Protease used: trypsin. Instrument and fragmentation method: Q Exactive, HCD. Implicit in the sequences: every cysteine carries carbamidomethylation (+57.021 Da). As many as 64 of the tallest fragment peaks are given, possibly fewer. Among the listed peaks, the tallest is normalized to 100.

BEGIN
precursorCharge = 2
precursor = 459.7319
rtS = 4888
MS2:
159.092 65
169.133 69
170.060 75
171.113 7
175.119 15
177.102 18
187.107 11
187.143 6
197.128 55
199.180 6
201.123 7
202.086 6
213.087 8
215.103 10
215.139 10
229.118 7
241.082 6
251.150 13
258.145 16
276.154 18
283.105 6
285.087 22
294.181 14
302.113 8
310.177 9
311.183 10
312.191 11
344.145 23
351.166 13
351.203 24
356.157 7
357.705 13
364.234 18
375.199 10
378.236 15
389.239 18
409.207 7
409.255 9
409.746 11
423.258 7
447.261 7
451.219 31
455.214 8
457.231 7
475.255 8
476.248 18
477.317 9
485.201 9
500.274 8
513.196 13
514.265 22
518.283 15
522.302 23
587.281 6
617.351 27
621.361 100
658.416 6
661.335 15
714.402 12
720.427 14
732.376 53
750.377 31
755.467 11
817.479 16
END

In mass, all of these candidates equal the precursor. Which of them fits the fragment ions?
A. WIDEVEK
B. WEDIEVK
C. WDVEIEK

C: WDVEIEK.

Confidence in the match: near certain, 99%
Peak identities:
276.154	y2
389.239	y3
518.283	y4
617.351	y5
732.376	y6
302.113	b2
258.145	y2-H2O
500.274	y4-H2O
451.219	parent-NH3^2
344.145	internal DVE
457.231	internal DVEI
159.092	imm(W)